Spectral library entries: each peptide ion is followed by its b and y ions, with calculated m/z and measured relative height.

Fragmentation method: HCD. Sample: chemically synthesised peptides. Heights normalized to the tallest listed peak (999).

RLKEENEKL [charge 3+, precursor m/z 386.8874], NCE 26
132.102 550 y1
260.197 182 y2
264.169 213 b4^2
270.192 389 b2
328.690 133 b5^2
385.711 145 b6^2
389.239 77 y3
398.287 383 b3
450.233 369 b7^2
503.282 206 y4
514.280 999 b8^2
527.330 119 b4
632.325 137 y5
656.373 145 b5
761.368 50 y6
770.416 153 b6
899.458 460 b7

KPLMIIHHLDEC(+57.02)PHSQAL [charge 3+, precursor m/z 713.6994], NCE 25
132.102 57 y1
226.155 152 b2
339.239 69 b3
418.230 72 y4
470.280 77 b4
485.786 255 b8^2
542.328 226 b9^2
599.842 75 b10^2
652.341 136 y6
653.796 325 y11^2
696.448 88 b6
722.325 83 y12^2
744.379 88 b12^2
833.507 271 b7
835.409 150 y14^2
861.434 196 b14^2
900.930 180 y15^2
904.950 106 b15^2
941.415 102 y8
957.472 220 y16^2
1005.998 999 y17^2
1056.442 147 y9
1169.526 109 y10
1306.584 83 y11

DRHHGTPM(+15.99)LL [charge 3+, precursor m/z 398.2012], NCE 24
132.102 178 y1
245.186 73 y2
352.665 77 b6^2
401.191 58 b7^2
409.194 19 b3
474.709 999 b8^2
531.251 374 b9^2
546.253 24 b4
704.322 35 b6

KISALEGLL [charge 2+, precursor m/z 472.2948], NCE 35
132.102 999 y1
242.186 44 b2
245.186 108 y2
257.173 10 b5^2
302.207 10 y3
321.695 62 b6^2
329.218 32 b3
350.205 31 b7^2
400.255 123 b4
431.250 8 y4
513.340 283 b5
642.382 94 b6
699.404 835 b7
812.488 282 b8

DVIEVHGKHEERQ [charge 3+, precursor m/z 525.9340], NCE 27
147.076 2 y1
215.103 212 b2
303.178 5 y2
328.187 48 b3
349.664 46 y5^2
413.712 3 y6^2
432.220 24 y3
442.223 44 y7^2
457.229 35 b4
508.270 9 b9^2
510.752 162 y8^2
556.298 8 b5
560.286 181 y9^2
561.263 31 y4
572.791 5 b10^2
624.808 464 y10^2
681.350 999 y11^2
693.357 7 b6
698.322 30 y5
715.363 2 b12^2
730.884 6 y12^2
826.417 5 y6
878.473 7 b8
883.438 20 y7
1020.497 4 y8

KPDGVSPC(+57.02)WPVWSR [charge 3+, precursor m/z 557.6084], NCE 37
175.119 208 y1
226.155 32 b2
262.151 59 y2
292.656 6 b6^2
322.679 109 y5^2
341.182 96 b3
398.203 24 b4
415.719 5 y6^2
421.197 7 b8^2
448.230 293 y3
497.272 125 b5
547.299 192 y4
584.304 334 b6
612.298 4 b11^2
644.352 999 y5
681.357 23 b7
830.431 116 y6
841.387 191 b8
990.461 22 y7
1027.467 19 b9
1087.514 5 y8

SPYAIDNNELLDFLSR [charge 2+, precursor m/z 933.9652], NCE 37
175.119 200 y1
185.092 515 b2
262.151 153 y2
348.155 732 b3
375.235 123 y3
419.193 617 b4
522.303 999 y4
532.277 53 b5
637.330 244 y5
647.304 37 b6
750.414 185 y6
760.391 16 y13^2
761.346 5 b7
863.499 231 y7
992.541 110 y8
1004.432 12 b9
1106.584 125 y9
1220.627 275 y10
1335.654 405 y11
1345.627 10 b12
1448.738 211 y12
1519.775 155 y13
1682.838 60 y14

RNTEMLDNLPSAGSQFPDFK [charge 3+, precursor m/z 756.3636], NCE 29
147.113 239 y1
294.181 241 y2
373.187 65 b6^2
409.208 45 y3
501.242 133 b4
506.261 389 y4
544.264 410 b9^2
590.785 570 y11^2
632.282 341 b5
647.327 92 y12^2
653.329 207 y5
700.335 266 b13^2
745.366 244 b6
781.388 66 y6
860.393 415 b7
868.420 122 y7
881.415 50 b16^2
925.441 270 y8
974.436 999 b8
996.479 208 y9
1083.510 243 y10
1087.520 659 b9
1180.563 929 y11